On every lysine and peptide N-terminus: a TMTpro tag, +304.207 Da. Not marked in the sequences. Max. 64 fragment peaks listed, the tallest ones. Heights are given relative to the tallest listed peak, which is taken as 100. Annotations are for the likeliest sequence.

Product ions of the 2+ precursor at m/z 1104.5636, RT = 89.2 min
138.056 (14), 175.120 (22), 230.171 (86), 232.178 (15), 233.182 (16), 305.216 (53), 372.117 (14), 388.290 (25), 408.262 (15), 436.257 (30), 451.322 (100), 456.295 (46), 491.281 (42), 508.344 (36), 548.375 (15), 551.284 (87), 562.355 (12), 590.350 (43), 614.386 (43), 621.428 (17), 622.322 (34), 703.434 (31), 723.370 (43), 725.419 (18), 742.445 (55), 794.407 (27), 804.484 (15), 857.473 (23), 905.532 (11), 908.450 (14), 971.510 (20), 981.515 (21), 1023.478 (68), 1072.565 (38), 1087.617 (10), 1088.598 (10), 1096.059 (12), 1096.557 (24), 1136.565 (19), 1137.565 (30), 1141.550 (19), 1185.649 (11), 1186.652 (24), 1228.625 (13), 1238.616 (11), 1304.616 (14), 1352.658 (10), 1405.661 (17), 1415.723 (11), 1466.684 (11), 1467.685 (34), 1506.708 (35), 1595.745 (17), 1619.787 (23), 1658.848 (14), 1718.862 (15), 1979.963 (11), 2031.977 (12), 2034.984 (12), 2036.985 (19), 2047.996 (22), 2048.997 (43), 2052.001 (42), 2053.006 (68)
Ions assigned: 451.32 y(1), 614.39 y(2), 742.45 y(3), 857.47 y(4), 971.51 y(5), 1072.57 y(6), 1185.65 y(7), 436.26 b(1), 551.28 b(2), 622.32 b(3), 723.37 b(4), 794.41 b(5), 908.45 b(6), 1023.48 b(7), 1136.57 b(8), 1466.68 b(11), 725.42 y(3)-NH3, 408.26 a(1), 1096.06 precursor-NH3++, 305.22 intact tag, 1096.56 precursor-NH3++ isotope
Best match: MDATANDITNDQYK (very strong)
Molecular formula: C81[13C]14H152N20[15N]4O33S; Bond coverage: 13 of 13; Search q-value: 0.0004; Species: Mus musculus; Measured neutral mass: 2207.113 Da; Order not shown by the fragments: none

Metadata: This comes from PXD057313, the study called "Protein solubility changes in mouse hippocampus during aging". Sample source (organism): Mus musculus. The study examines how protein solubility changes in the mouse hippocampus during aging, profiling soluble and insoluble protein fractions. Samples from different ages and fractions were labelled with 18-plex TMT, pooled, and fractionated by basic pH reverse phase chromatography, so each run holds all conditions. Sample details: run type: fraction series; material: hippocampus; fraction: 34. Proteins were cut into peptides with trypsin. The spectra come from Orbitrap Exploris 480, and fragmentation was by HCD.